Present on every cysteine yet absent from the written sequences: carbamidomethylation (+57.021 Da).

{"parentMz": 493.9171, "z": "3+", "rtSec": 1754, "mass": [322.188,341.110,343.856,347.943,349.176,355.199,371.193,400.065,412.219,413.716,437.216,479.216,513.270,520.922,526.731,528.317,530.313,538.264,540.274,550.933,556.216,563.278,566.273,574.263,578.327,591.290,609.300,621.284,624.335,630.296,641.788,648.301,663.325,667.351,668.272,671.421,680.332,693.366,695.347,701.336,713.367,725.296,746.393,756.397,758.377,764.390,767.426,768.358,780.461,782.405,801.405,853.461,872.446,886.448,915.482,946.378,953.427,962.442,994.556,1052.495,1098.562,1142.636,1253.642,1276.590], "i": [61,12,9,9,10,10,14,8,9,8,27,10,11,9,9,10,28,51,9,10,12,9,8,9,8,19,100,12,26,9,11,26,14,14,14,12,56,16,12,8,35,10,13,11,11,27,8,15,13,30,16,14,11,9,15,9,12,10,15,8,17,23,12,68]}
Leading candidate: EGLKVDASAATDFR (0.99)
Formula: C63H102N18O23
Calculated mass: 1478.7365 Da
Precursor error: -4.8 ppm
Matched intensity: 37%
Source protein: Ferrous iron transport protein B (SAMN05444388_108139, A0A1M5RGG4)
Residues: 253-266
Neutral mass: 1478.729 Da
Order not fixed by the main ion series: E1-K4, D6-S8, F13-R14
Peak identities:
  322.188 y2
  437.216 y3
  513.270 b11-H2O(2+)
  538.264 y4
  591.290 y5-H2O
  609.300 y5
  624.335 b6-H2O
  667.351 y13-NH3(2+)
  680.332 y6
  782.405 b8-H2O
  953.427 y9
  1052.495 y10

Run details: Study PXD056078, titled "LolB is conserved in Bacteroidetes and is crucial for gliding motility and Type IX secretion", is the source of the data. Material from Flavobacterium johnsoniae was analysed. The proteins underwent trypsin digestion. Which instrument? timsTOF Pro.